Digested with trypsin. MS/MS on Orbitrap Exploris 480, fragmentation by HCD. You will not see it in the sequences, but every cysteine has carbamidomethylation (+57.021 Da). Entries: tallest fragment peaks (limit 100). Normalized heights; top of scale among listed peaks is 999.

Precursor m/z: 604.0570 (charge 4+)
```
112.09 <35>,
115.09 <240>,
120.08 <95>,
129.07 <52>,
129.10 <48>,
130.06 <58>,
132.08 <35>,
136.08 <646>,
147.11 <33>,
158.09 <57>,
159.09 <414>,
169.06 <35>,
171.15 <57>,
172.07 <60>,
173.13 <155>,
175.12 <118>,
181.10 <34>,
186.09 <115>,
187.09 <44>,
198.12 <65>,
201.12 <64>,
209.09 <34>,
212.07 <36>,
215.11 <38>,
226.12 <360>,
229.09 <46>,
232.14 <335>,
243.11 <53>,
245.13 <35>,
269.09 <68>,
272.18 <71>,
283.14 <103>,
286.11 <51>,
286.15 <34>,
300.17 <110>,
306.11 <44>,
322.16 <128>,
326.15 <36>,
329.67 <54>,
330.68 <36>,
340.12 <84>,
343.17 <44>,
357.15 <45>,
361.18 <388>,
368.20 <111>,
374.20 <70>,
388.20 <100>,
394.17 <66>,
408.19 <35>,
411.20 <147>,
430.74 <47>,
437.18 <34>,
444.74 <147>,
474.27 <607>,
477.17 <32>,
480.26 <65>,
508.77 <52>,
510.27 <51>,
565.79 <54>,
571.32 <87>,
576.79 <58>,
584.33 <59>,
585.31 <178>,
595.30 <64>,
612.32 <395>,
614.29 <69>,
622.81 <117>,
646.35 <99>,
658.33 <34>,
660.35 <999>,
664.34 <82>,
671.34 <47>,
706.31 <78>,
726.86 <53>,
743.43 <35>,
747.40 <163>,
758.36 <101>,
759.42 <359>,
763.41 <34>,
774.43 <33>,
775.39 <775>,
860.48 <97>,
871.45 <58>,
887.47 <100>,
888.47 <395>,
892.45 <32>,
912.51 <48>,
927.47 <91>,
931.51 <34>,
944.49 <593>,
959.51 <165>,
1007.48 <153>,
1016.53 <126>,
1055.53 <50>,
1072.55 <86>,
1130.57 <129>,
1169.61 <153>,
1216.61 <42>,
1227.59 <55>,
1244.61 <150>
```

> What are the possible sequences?
* NPRPFYLAGNNPQGQVWIEGR [0.99]

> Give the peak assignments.
175.12 y1, 232.14 y2, 361.18 y3, 181.10 y3++, 474.27 y4, 660.35 y5, 330.68 y5++, 759.42 y6, 887.47 y7, 944.49 y8, 1072.55 y9, 1169.61 y10, 585.31 y10++, 368.20 b3, 612.32 b5, 775.39 b6, 388.20 b6++, 888.47 b7, 444.74 b7++, 959.51 b8, 480.26 b8++, 1016.53 b9, 508.77 b9++, 1130.57 b10, 565.79 b10++, 1244.61 b11, 622.81 b11++, 671.34 b12++, 158.09 y1-NH3, 215.11 y2-NH3, 343.17 y3-H2O, 322.16 y5-NH3++, 927.47 y8-NH3, 1055.53 y9-NH3, 576.79 y10-NH3++, 892.45 y16-H2O++, 595.30 b5-NH3, 758.36 b6-NH3, 871.45 b7-NH3, 1227.59 b11-NH3, 614.29 b11-NH3++, 726.86 b13-NH3++, 584.33 a5, 747.40 a6, 860.48 a7, 931.51 a8, 1216.61 a11, 129.07 int. AG, 172.07 int. GN, 186.09 int. QG, 198.12 int. PQ-CO, 226.12 int. PQ, 229.09 int. NN, 243.11 int. AGN, 245.13 int. PF, 283.14 int. PQG, 286.11 int. GNN, 286.15 int. VW, 326.15 int. NNP, 357.15 int. AGNN, 408.19 int. PFY, 411.20 int. PQGQ, 510.27 int. PQGQV, 774.43 int. PRPFYL, 112.09 immonium R-NH3, 120.08 immonium F, 136.08 immonium Y, 159.09 immonium W

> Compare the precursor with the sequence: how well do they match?
The expected m/z is 604.0595, making the error -4.1 ppm.

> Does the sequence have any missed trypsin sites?
No.